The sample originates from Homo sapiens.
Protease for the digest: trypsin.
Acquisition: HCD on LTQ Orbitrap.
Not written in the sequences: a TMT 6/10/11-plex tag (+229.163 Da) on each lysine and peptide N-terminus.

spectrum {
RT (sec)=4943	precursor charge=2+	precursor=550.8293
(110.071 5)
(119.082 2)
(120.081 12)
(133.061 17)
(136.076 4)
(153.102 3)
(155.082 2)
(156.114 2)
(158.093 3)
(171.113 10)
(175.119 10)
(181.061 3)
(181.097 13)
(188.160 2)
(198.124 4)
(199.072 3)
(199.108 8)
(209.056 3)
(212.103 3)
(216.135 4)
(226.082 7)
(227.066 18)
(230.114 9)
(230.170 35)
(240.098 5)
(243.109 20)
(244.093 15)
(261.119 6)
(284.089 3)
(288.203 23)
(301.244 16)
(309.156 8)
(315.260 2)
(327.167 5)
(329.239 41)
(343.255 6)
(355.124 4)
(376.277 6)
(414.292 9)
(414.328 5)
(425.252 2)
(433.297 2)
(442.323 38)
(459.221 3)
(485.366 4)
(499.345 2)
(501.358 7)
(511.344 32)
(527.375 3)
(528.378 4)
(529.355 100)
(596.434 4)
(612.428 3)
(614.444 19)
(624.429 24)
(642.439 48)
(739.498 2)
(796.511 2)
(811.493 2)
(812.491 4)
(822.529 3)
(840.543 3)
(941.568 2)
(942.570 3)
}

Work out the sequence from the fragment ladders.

The 2+ precursor at m/z 550.8293 corresponds to a neutral mass of 1099.644 Da.

Stepping through the y ions from the C-terminus, beginning from water plus a proton (19.018):
y1 133.061: +114.043 = N
y2 261.119: +128.058 = Q
y4 459.221: +198.102 = maybe P + T; order not shown
From the final y ion to the full peptide (MH+): 641.43 = a stretch of undetermined residues

b-ion ladder, read starting at the N-terminus, from a single proton (1.007):
b1 329.239: +328.232 = V with the terminal +229.16
b2 442.323: +113.084 = L/I
b3 529.355: +87.032 = S
b4 642.439: +113.084 = L/I
b5 739.498: +97.059 = P
b6 840.543: +101.045 = T
Spacing between the final b ion and MH+ minus water: 242.10 = maybe N + Q; order not shown

Matched to VISLPTQN, 1099.644 Da calc. Telling L from I takes more than these masses.

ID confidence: very strong, 99%
Fragment assignments:
b3 529.355
b4 642.439
b1 329.239
b2 442.323
whole tag 230.170
b3-H2O 511.344
b4-H2O 624.429
y2-H2O 243.109
a4 614.444
y1 133.061
a1 301.244
y2-NH3 244.093
internal-PT-H2O 181.097
internal-PT-CO 171.113
internal-TQ 230.114
internal-PT 199.108
internal-PTQ-H2O 309.156
a3 501.358
y2 261.119
internal-PTQ 327.167
a2 414.328
b6-H2O 822.529
y4 459.221
b6 840.543
internal-TQ-H2O 212.103
b5 739.498